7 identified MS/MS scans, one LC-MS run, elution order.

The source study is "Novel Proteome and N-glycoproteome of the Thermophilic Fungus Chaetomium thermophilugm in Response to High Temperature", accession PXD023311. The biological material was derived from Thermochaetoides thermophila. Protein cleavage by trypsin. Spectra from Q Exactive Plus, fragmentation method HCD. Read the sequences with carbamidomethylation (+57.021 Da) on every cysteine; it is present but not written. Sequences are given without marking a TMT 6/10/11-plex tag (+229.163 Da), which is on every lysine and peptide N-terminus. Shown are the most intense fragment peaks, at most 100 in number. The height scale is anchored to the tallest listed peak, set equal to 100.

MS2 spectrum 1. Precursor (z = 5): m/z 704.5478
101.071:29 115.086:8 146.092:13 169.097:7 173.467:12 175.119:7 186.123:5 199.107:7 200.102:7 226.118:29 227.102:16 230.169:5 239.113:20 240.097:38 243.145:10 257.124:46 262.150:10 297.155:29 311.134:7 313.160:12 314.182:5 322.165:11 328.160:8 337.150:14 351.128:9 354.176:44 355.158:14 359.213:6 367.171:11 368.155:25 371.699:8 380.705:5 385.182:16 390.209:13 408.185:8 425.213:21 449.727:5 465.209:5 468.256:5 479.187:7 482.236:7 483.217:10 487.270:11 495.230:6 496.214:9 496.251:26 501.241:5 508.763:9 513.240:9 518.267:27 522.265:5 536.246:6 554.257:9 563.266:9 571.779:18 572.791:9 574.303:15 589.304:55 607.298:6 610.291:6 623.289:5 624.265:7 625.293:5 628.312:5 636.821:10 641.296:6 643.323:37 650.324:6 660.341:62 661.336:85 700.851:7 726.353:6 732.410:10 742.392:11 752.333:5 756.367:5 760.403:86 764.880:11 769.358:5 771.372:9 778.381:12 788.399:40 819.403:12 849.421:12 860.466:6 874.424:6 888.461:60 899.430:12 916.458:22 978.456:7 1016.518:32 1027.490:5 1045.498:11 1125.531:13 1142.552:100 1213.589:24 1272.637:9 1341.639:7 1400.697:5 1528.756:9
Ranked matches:
1) EQSSVQQQQQQPQQPAQQAPEQQAAQQSR - 0.99
Error: -2.0 ppm | Explained intensity: 77%
Marked peaks: 175.119 (y1); 262.150 (y2); 390.209 (y3); 518.267 (y4); 589.304 (y5); 660.341 (y6); 788.399 (y7); 916.458 (y8); 1045.498 (y9); 1142.552 (y10); 571.779 (y10²⁺); 1213.589 (y11); 607.298 (y11²⁺); 1341.639 (y12); 819.403 (y15²⁺); 359.213 (b1); 487.270 (b2); 574.303 (b3); 661.336 (b4); 760.403 (b5); 888.461 (b6); 1016.518 (b7); 1272.637 (b9); 1400.697 (b10); 1528.756 (b11); 501.241 (y4-NH3); 771.372 (y7-NH3); 899.430 (y8-NH3); 449.727 (y8-H2O²⁺); 1027.490 (y9-H2O); 1125.531 (y10-NH3); 563.266 (y10-NH3²⁺); 726.353 (y13-H2O²⁺); 874.424 (y16-H2O²⁺); 643.323 (b4-H2O); 742.392 (b5-H2O); 732.410 (a5); 860.466 (a6); 169.097 (int PA); 199.107 (int PE-CO); 200.102 (int AQ); 226.118 (int QP); 227.102 (int PE); 257.124 (int QQ); 297.155 (int QPA); 328.160 (int AQQ); 337.150 (int PEQ-H2O); 354.176 (int QQP); 355.158 (int PEQ); 385.182 (int QQQ); 425.213 (int QQPA); 482.236 (int QQQP); 483.217 (int PEQQ); 496.251 (int PAQQA); 513.240 (int QQQQ); 522.265 (int PQQPA); 554.257 (int PEQQA); 625.293 (int PEQQAA); 650.324 (int PQQPAQ); 101.071 (immonium Q); 230.169 (cleaved tag)

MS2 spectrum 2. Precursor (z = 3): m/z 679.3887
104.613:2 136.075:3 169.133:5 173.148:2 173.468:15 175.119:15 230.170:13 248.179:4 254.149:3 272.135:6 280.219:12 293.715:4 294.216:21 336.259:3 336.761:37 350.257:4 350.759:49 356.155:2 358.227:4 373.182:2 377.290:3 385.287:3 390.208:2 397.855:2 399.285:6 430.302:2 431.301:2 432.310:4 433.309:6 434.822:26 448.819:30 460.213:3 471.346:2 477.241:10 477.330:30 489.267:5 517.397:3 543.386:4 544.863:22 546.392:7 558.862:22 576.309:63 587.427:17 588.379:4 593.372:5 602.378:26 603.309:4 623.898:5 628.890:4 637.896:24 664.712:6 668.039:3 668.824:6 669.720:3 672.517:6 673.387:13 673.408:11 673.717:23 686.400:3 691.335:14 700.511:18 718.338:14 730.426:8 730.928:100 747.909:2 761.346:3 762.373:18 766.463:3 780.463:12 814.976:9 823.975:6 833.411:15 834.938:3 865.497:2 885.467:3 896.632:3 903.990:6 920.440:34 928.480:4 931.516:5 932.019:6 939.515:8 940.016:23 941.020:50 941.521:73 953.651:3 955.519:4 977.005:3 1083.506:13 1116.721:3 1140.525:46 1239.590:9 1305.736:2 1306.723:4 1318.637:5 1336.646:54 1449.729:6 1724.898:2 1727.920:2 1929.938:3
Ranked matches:
1) KIPVGYSAADVSTNR - 0.99
Error: -1.2 ppm | Explained intensity: 65%
Marked peaks: 175.119 (y1); 390.208 (y3); 477.241 (y4); 576.309 (y5); 691.335 (y6); 762.373 (y7); 833.411 (y8); 920.440 (y9); 1083.506 (y10); 1140.525 (y11); 1239.590 (y12); 1336.646 (y13); 668.824 (y13²⁺); 1449.729 (y14); 587.427 (b1); 294.216 (b1²⁺); 700.511 (b2); 350.759 (b2²⁺); 399.285 (b3²⁺); 896.632 (b4); 448.819 (b4²⁺); 953.651 (b5); 477.330 (b5²⁺); 1116.721 (b6); 558.862 (b6²⁺); 602.378 (b7²⁺); 637.896 (b8²⁺); 673.408 (b9²⁺); 730.928 (b10²⁺); 780.463 (b11²⁺); 823.975 (b12²⁺); 931.516 (b14²⁺); 272.135 (y2-NH3); 373.182 (y3-NH3); 460.213 (y4-NH3); 1318.637 (y13-H2O); 593.372 (b7-H2O²⁺); 628.890 (b8-H2O²⁺); 814.976 (b12-H2O²⁺); 865.497 (b13-H2O²⁺); 672.517 (a2); 673.387 (parent-H2O³⁺); 673.717 (parent-NH3³⁺); 254.149 (int PVG); 136.075 (immonium Y); 230.170 (cleaved tag); 932.019 (b14²⁺ isotope)

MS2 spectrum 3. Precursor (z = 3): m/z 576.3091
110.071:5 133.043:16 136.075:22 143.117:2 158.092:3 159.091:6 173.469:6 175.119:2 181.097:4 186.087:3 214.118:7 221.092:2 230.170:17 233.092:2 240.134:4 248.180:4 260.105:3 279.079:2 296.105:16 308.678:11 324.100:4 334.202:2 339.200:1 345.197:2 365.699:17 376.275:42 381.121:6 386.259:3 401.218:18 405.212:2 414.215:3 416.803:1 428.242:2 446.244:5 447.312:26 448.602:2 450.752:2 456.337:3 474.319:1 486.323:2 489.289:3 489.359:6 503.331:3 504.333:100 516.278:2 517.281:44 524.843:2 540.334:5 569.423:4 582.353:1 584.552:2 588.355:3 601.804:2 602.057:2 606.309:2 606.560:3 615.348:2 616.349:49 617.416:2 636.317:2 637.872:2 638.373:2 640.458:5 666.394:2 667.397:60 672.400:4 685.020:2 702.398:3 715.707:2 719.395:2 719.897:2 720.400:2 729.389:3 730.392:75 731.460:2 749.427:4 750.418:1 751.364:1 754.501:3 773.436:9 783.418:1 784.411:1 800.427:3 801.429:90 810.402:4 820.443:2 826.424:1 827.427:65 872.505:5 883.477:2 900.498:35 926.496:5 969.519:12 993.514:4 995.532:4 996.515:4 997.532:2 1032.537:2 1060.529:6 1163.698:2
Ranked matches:
1) DTAVNAVCYGAK - 0.99
Error: -4.1 ppm | Explained intensity: 78%
Marked peaks: 376.275 (y1); 447.312 (y2); 504.333 (y3); 667.397 (y4); 334.202 (y4²⁺); 827.427 (y5); 414.215 (y5²⁺); 926.496 (y6); 997.532 (y7); 345.197 (b1); 446.244 (b2); 517.281 (b3); 616.349 (b4); 730.392 (b5); 801.429 (b6); 900.498 (b7); 1060.529 (b8); 486.323 (y3-H2O); 810.402 (y5-NH3); 783.418 (b6-H2O); 883.477 (b7-NH3); 489.289 (a3); 588.355 (a4); 702.398 (a5); 773.436 (a6); 872.505 (a7); 1032.537 (a8); 158.092 (int NA-CO); 186.087 (int NA); 214.118 (int VN); 221.092 (int YG); 260.105 (int VC); 296.105 (int CY-CO); 324.100 (int CY); 381.121 (int CYG); 133.043 (immonium C(cam)); 136.075 (immonium Y); 230.170 (cleaved tag)

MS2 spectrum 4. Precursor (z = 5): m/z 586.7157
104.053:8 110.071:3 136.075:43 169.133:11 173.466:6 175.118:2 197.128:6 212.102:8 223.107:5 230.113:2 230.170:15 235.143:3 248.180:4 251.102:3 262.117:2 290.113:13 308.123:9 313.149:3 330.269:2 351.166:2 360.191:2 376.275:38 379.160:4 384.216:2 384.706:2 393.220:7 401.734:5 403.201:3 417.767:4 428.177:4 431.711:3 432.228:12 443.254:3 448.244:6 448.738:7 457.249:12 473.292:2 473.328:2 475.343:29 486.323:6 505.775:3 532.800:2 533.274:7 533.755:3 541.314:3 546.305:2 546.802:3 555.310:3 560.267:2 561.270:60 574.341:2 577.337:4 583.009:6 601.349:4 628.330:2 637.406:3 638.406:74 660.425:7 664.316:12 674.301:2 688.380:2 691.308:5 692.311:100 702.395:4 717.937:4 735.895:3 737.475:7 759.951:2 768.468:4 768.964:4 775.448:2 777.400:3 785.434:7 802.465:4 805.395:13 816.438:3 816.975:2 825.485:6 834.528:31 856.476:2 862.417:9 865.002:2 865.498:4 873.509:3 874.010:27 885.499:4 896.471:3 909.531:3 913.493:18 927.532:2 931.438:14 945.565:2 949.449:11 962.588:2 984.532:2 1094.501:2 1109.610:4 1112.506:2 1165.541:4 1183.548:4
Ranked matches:
1) SDEMIGSYAPNTDKQPVYVK - 0.99
Error: -3.1 ppm | Explained intensity: 83%
Marked peaks: 376.275 (y1); 475.343 (y2); 638.406 (y3); 737.475 (y4); 834.528 (y5); 417.767 (y5²⁺); 962.588 (y6); 660.425 (y7²⁺); 717.937 (y8²⁺); 768.468 (y9²⁺); 825.485 (y10²⁺); 874.010 (y11²⁺); 583.009 (y11³⁺); 909.531 (y12²⁺); 432.228 (b2); 561.270 (b3); 692.311 (b4); 805.395 (b5); 862.417 (b6); 949.449 (b7); 1112.506 (b8); 1183.548 (b9); 945.565 (y6-NH3); 759.951 (y9-NH3²⁺); 816.975 (y10-NH3²⁺); 865.002 (y11-H2O²⁺); 865.498 (y11-NH3²⁺); 674.301 (b4-H2O); 931.438 (b7-H2O); 1094.501 (b8-H2O); 1165.541 (b9-H2O); 533.274 (a3); 664.316 (a4); 777.400 (a5); 169.133 (int PV-CO); 197.128 (int PV); 212.102 (int PN); 223.107 (int SY-CO); 251.102 (int SY); 290.113 (int GSY-H2O); 308.123 (int GSY); 313.149 (int PNT); 360.191 (int PVY); 379.160 (int GSYA); 428.177 (int PNTD); 473.292 (int DK); 486.323 (int KQ); 574.341 (int TDK); 601.349 (int DKQ); 688.380 (int NTDK); 702.395 (int TDKQ); 785.434 (int PNTDK); 913.493 (int PNTDKQ); 104.053 (immonium M); 136.075 (immonium Y); 230.170 (cleaved tag); 768.964 (y9²⁺ isotope)

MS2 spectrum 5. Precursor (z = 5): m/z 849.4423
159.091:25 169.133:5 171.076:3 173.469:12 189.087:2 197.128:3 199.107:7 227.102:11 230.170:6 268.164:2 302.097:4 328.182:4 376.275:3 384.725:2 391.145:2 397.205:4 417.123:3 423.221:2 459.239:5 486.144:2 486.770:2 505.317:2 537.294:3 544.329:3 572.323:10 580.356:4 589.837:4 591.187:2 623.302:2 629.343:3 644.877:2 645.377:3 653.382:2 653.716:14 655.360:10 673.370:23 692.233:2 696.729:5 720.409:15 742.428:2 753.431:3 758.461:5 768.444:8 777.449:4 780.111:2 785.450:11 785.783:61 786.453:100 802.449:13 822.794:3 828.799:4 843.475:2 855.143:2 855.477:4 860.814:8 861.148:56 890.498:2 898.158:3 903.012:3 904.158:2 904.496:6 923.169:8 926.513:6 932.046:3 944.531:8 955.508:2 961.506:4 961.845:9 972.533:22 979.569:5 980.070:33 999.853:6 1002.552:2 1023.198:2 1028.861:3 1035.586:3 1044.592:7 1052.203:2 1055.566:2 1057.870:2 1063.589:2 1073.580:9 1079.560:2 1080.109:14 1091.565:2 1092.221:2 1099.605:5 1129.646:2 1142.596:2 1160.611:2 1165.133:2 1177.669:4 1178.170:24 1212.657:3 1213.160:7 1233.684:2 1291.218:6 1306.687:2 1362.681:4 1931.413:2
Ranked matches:
1) DNLTLWTSSDNGEPEPVAEPSKEEKPAEEK - 0.99
Error: -5.7 ppm | Explained intensity: 76%
Marked peaks: 376.275 (y1); 505.317 (y2); 802.449 (y5); 580.356 (y6²⁺); 644.877 (y7²⁺); 980.070 (y11²⁺); 653.716 (y11³⁺); 1044.592 (y12²⁺); 696.729 (y12³⁺); 1080.109 (y13²⁺); 720.409 (y13³⁺); 1129.646 (y14²⁺); 753.431 (y14³⁺); 1178.170 (y15²⁺); 785.783 (y15³⁺); 828.799 (y16³⁺); 1291.218 (y17²⁺); 861.148 (y17³⁺); 904.158 (y18³⁺); 923.169 (y19³⁺); 459.239 (b2); 572.323 (b3); 673.370 (b4); 786.453 (b5); 972.533 (b6); 1073.580 (b7); 1160.611 (b8); 1362.681 (b10); 1035.586 (y12-H2O²⁺); 1233.684 (y16-H2O²⁺); 655.360 (b4-H2O); 768.444 (b5-H2O); 955.508 (b6-NH3); 1055.566 (b7-H2O); 1142.596 (b8-H2O); 544.329 (a3); 645.377 (a4); 758.461 (a5); 169.133 (int PV-CO); 171.076 (int TS-H2O); 189.087 (int TS); 197.128 (int PV); 199.107 (int EP-CO); 227.102 (int EP); 268.164 (int PVA); 391.145 (int TSSD); 397.205 (int EPVA); 423.221 (int PEPV); 623.302 (int PEPVAE); 159.091 (immonium W); 230.170 (cleaved tag)

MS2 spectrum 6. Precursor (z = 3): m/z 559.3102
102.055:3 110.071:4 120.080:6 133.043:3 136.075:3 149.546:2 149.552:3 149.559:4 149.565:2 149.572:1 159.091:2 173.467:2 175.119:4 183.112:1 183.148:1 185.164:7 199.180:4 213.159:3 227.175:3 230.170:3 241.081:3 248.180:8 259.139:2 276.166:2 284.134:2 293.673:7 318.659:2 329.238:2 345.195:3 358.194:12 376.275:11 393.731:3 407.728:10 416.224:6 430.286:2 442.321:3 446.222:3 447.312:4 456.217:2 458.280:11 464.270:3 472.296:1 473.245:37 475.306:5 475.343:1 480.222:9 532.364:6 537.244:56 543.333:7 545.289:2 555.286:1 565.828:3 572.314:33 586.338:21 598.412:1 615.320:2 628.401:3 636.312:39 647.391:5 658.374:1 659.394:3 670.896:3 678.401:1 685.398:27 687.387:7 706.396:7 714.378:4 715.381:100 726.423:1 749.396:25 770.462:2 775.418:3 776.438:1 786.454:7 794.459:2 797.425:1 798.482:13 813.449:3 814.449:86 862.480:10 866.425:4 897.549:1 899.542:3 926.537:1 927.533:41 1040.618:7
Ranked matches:
1) DIQEVILVGGM[+15.9949]TR - 0.99
Error: -5.3 ppm | Explained intensity: 76%
Marked peaks: 175.119 (y1); 276.166 (y2); 480.222 (y4); 537.244 (y5); 636.312 (y6); 318.659 (y6²⁺); 749.396 (y7); 862.480 (y8); 345.195 (b1); 458.280 (b2); 586.338 (b3); 715.381 (b4); 814.449 (b5); 927.533 (b6); 1040.618 (b7); 259.139 (y2-NH3); 416.224 (y4-CH4SO); 473.245 (y5-CH4SO); 572.314 (y6-CH4SO); 685.398 (y7-CH4SO); 798.482 (y8-CH4SO); 897.549 (y9-CH4SO); 797.425 (b5-NH3); 430.286 (a2); 687.387 (a4); 786.454 (a5); 899.542 (a6); 185.164 (int VI-CO); 199.180 (int IL-CO); 213.159 (int VI); 227.175 (int IL); 102.055 (immonium E); 230.170 (cleaved tag)

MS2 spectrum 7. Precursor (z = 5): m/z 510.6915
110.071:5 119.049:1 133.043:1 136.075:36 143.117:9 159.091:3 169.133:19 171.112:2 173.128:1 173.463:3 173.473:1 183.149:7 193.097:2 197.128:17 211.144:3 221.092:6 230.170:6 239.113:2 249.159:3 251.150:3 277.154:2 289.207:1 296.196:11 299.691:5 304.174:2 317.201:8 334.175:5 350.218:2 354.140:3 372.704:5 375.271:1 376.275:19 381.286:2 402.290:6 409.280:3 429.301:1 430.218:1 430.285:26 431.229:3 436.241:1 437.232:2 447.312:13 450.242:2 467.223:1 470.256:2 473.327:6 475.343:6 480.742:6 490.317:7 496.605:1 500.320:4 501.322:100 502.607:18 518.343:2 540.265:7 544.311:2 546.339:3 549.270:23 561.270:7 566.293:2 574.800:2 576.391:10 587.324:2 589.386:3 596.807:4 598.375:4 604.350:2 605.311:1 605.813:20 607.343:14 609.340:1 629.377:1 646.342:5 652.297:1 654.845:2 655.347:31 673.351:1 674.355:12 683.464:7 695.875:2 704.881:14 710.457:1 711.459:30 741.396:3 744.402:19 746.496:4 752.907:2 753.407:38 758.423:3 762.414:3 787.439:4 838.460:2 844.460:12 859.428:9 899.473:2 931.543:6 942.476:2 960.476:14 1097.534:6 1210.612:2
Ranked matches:
1) SIAPLYGIPVVLHTDHCAK - 0.99
Error: -1.2 ppm | Explained intensity: 83%
Marked peaks: 376.275 (y1); 447.312 (y2); 607.343 (y3); 304.174 (y3²⁺); 744.402 (y4); 372.704 (y4²⁺); 859.428 (y5); 430.218 (y5²⁺); 960.476 (y6); 480.742 (y6²⁺); 1097.534 (y7); 549.270 (y7²⁺); 1210.612 (y8); 605.813 (y8²⁺); 655.347 (y9²⁺); 437.232 (y9³⁺); 704.881 (y10²⁺); 470.256 (y10³⁺); 753.407 (y11²⁺); 502.607 (y11³⁺); 838.460 (y13²⁺); 317.201 (b1); 430.285 (b2); 501.322 (b3); 598.375 (b4); 711.459 (b5); 931.543 (b7); 429.301 (y2-H2O); 540.265 (y7-H2O²⁺); 596.807 (y8-H2O²⁺); 646.342 (y9-H2O²⁺); 695.875 (y10-H2O²⁺); 289.207 (a1); 402.290 (a2); 473.327 (a3); 683.464 (a5); 143.117 (int GI-CO); 169.133 (int PV-CO); 171.112 (int GI); 183.149 (int PL-CO); 193.097 (int YG-CO); 197.128 (int PV); 211.144 (int PL); 221.092 (int YG); 239.113 (int HT); 249.159 (int LY-CO); 251.150 (int LH); 277.154 (int LY); 296.196 (int PVV); 334.175 (int LYG); 350.218 (int VLH); 354.140 (int HTD); 409.280 (int IPVV); 431.229 (int PLYG); 467.223 (int LHTD); 544.311 (int PLYGI); 546.339 (int PVVLH); 110.071 (immonium H); 133.043 (immonium C(cam)); 136.075 (immonium Y); 230.170 (cleaved tag)